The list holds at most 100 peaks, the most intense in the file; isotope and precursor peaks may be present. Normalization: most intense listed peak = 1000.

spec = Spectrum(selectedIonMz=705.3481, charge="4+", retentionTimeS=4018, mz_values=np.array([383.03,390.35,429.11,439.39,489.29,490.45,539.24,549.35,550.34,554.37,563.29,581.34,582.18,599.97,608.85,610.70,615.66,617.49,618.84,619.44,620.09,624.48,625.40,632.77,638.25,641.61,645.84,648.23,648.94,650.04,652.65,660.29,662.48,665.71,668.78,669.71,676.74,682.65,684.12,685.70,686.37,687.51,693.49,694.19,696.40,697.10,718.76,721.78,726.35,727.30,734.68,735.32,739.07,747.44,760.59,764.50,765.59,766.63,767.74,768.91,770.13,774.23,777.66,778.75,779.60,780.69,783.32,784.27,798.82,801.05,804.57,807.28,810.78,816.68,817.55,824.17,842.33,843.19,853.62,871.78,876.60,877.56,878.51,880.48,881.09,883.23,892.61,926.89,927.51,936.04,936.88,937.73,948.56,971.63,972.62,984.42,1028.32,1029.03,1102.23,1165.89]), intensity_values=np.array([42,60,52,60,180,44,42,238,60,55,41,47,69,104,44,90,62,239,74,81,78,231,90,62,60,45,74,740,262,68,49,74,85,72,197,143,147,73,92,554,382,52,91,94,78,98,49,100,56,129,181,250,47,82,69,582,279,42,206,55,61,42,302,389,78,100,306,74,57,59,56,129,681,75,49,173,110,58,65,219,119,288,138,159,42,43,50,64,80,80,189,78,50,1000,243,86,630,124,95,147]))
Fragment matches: 390.35: y_3+, 489.29: y_4+, 617.49: y_5+, 764.50: y_6+, 877.56: y_7+, 948.56: y_8+, 721.78: b_13++, 778.75: b_14++, 871.78: b_16++, 971.63: b_18++, 648.23: b_18+++, 1028.32: b_19++, 685.70: b_19+++, 1165.89: b_21++, 777.66: b_21+++, 810.78: b_22+++, 747.44: y_6-NH3+, 807.28: b_15++ or y_22+++, 490.45: y_4+ M+1, 765.59: y_6+ M+1, 878.51: y_7+ M+1
Peptide: HYVGELYSHGADLLGEEAIFQVQDK
Confidence in the match: 0.99
Chemical formula: C127H188N32O41
Calculated monoisotopic mass: 2817.3610 Da
Precursor mass error: +0.8 ppm
Matched intensity: 47%
Bond coverage: 9 of 24
Source protein: Rab3 GTPase-activating protein non-catalytic subunit (Rab3gap2, Q8BMG7)
Residues: 1248-1272
Species: Mus musculus
Measured neutral mass: 2817.363 Da
Order not shown by the fragments: H1-L13, G15-E16, Q23-K25

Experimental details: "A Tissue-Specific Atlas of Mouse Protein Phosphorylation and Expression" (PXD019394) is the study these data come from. The biological material was derived from Mus musculus. Recorded for this sample: run type: fraction series; material: brain; extract: whole proteome, in-gel tryptic digest; fraction: 4. Protein digestion was performed with trypsin. The instrument in this experiment was LTQ Orbitrap; ions were fragmented by CID. Expect fragment mass errors of up to 0.5 m/z.